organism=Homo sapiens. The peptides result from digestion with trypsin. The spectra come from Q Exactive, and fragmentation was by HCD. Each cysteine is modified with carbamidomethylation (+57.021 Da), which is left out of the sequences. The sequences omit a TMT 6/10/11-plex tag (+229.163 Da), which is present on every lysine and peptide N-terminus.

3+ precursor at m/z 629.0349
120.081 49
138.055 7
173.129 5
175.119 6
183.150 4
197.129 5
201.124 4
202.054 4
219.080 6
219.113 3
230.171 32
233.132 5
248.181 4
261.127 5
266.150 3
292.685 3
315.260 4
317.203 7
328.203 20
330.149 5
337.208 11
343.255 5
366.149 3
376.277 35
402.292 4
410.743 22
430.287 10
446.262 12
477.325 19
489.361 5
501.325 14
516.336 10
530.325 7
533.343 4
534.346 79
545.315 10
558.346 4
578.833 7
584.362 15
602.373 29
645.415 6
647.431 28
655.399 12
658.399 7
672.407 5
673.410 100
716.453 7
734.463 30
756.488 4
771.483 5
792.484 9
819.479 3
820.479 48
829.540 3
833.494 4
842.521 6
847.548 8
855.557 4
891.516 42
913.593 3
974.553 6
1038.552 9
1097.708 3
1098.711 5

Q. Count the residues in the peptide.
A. Peptide length = 14 residues.

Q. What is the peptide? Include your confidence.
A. SIATAFAM[Oxidation]LSLGTK
Confidence: firm, 99%

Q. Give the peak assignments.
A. 673.41: b5, 534.35: y3, 120.08: imm. F, 820.48: b6, 891.52: b7, 376.28: y1, 230.17: whole tag, 734.46: y5, 602.37: b4, 647.43: y4, 477.33: y2, 584.36: b4-H2O, 501.33: b3, 655.40: b5-H2O, 516.34: y3-H2O, 430.29: b2, 792.48: a6, 1038.55: b8, 847.55: y6, 317.20: b1, 716.45: y5-H2O, 645.42: a5, 219.08: int(AM[Oxidation]), 974.55: b8-CH4SO, 261.13: int(M[Oxidation]L), 173.13: int(LS-CO), 233.13: int(M[Oxidation]L-CO), 402.29: a2, 201.12: int(LS), 366.15: int(FAM[Oxidation]), 219.11: int(AF), 829.54: y6-H2O

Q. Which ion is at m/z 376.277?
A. Peak m/z 376.277 -> y1: the last residue (K), charge 1+.

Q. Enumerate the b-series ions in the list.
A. b1, b2, b3, b4, b5, b6, b7 and b8.